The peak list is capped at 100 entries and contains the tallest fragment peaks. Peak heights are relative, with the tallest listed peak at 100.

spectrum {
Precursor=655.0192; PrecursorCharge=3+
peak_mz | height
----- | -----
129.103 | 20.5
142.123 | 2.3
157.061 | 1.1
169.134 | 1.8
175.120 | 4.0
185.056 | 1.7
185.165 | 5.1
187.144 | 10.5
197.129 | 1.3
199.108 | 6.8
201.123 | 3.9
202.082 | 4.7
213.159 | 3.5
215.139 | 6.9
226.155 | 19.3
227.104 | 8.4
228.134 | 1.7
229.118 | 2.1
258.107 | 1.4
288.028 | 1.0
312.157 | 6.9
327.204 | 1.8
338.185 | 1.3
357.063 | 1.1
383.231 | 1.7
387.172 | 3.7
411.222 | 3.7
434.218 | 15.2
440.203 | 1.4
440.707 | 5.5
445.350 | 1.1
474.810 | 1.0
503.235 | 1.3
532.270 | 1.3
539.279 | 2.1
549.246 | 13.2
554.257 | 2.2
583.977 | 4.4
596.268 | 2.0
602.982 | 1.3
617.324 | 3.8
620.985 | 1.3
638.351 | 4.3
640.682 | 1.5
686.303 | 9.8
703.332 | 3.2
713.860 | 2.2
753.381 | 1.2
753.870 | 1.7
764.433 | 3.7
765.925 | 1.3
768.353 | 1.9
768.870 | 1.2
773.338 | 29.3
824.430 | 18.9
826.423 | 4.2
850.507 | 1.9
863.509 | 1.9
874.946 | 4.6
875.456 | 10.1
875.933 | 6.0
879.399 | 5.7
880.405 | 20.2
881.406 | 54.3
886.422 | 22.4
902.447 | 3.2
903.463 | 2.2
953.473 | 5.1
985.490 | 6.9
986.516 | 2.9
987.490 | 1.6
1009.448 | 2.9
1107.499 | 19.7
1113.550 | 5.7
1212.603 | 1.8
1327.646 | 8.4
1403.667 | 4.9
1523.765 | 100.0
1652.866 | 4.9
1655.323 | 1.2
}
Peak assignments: 1523.765 (y13); 773.338 (y6); 886.422 (y7); 226.155 (int. PK); 434.218 (y3); 549.246 (y4); 187.144 (a2); 686.303 (y5); 1327.646 (y11); 985.490 (y8); 215.139 (b2); 312.157 (int. PVD); 199.108 (int. TP); 1113.550 (y9); 185.165 (int. VI-CO); 638.351 (int. PVDVQV); 175.120 (y1); 201.123 (int. IS); 617.324 (y16+++); 411.222 (int. PVDV); 387.172 (y6++); 213.159 (int. VI); 713.860 (y12++); 850.507 (b8); 327.204 (int. TPK); 753.870 (y13-NH3++); 228.134 (int. VQ); 197.129 (b2-H2O); 338.185 (int. ISH); 753.381 (y13-H2O++)
Call: ITPKPVDVQVISHN[+0.9840]MQR
Match confidence: 98%
Other candidates: n/a
Mods: deamidation on N14; Elemental formula: C85H143N25O26S; Calculated mass: 1962.0357 Da; Observed mass: 1962.036 Da; Residues whose order the peaks leave open: P3-K4, D7-V8, M15-Q16

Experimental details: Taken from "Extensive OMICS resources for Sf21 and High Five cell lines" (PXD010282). Organisms in this study: Spodoptera frugiperda and Trichoplusia ni. Sample details: strain: High Five; material: cells; extract: tryptic peptides, high pH reversed-phase prefractionated; method: MaxQuant Andromeda peak list, HCD FTMS. Enzyme: trypsin. Peaks come from MaxQuant's processed lists, in which most multiply charged fragments are given as 1+.